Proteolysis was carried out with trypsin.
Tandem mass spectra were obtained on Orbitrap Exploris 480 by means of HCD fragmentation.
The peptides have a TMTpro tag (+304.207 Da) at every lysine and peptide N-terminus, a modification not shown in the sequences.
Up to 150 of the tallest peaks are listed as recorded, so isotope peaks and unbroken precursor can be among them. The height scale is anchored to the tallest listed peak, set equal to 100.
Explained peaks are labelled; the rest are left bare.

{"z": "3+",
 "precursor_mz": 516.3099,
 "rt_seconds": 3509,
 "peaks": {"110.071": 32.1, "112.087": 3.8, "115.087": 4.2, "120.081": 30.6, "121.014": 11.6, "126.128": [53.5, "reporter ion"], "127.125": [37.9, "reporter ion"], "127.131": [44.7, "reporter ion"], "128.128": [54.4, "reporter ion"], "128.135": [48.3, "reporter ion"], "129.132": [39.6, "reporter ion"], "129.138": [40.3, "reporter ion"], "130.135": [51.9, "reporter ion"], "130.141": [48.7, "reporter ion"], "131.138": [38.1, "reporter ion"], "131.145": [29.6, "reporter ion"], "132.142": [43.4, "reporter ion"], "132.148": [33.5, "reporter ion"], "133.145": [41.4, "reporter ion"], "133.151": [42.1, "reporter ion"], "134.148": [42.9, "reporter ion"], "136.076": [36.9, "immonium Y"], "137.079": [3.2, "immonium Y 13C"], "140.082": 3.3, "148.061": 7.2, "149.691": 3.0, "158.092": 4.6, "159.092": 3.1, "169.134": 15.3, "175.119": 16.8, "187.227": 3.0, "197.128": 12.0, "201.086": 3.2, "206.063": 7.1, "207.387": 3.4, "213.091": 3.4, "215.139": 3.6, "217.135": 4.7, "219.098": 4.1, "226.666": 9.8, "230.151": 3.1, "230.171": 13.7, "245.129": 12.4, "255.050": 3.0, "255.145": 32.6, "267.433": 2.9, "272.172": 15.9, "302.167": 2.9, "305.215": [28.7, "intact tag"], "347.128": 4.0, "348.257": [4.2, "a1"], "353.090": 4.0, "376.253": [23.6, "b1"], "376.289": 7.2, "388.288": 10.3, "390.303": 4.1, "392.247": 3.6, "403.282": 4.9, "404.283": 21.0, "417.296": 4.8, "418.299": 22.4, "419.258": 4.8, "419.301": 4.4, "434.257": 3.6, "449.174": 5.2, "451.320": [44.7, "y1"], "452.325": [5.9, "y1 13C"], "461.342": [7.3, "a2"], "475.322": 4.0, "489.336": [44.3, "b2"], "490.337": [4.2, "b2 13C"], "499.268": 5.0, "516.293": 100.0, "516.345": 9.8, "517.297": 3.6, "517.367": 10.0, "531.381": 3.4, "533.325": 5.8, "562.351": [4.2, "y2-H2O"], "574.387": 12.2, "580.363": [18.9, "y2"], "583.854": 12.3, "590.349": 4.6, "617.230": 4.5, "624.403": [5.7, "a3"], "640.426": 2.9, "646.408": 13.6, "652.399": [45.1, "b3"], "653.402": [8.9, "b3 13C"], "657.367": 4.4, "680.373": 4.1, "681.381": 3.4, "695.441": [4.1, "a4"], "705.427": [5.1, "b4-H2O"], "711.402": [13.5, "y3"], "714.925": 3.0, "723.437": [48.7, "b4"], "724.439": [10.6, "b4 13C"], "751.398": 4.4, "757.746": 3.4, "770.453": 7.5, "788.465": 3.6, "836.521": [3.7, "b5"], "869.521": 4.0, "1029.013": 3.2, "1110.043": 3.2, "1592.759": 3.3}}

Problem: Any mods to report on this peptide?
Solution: No, there is none to report.

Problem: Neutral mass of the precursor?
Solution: The neutral mass is 1545.908 Da, from (m/z − 1.00728) × 3.

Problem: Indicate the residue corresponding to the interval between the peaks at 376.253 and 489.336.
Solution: Gap of 113.083 observed, consistent with residue mass 113.084 for leucine or isoleucine (L/I).

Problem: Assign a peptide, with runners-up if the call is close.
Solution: ALYALMEK
Reliability: confident, 99%

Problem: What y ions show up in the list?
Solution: y1, y2 and y3.

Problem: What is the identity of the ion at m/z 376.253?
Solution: Ion b1 is the peak at m/z 376.253: the first residue (A), charge 1+.

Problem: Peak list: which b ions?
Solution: b1, b2, b3, b4 and b5.

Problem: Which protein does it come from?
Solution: OTU domain-containing protein 7B (OTUD7B, Q6GQQ9), residues 216 to 223.